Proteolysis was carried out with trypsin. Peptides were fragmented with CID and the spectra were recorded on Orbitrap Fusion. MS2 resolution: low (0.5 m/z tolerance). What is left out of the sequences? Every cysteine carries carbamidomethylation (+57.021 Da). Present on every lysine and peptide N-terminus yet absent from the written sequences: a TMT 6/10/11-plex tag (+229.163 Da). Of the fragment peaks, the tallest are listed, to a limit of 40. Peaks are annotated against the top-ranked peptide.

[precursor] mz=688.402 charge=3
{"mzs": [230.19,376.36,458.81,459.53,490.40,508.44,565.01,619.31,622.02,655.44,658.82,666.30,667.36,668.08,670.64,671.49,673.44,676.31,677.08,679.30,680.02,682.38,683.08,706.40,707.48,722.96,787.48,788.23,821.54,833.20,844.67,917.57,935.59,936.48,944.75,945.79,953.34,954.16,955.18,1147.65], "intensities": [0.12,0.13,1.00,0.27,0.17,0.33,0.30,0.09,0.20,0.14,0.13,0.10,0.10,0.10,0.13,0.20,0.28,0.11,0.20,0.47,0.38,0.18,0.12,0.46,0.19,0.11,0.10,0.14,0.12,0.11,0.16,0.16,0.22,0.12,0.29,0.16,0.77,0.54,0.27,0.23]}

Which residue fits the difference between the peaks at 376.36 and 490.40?
The gap comes to 114.04. The residue that fits is asparagine (N), residue mass 114.04.

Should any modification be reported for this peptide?
No, none.

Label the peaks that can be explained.
- y1, 376.36
- y2, 490.40
- y3, 619.31
- y4, 706.40
- y5, 821.54
- y6, 935.59
- y8, 1147.65
- b4++, 458.81
- b5++, 508.44
- b6++, 565.01
- b7++, 622.02
- b8++, 679.30
- b9++, 722.96
- b10++, 787.48
- b11++, 844.67
- b8-H2O++, 670.64
- y4 iso1, 707.48
- y6 iso1, 936.48

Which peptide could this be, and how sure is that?
TLKDVLNDSENK (99%)

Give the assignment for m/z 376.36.
It is y1 at m/z 376.36: the last residue (K), charge 1+.

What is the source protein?
Utrophin (UTRN, P46939), residues 918 to 929.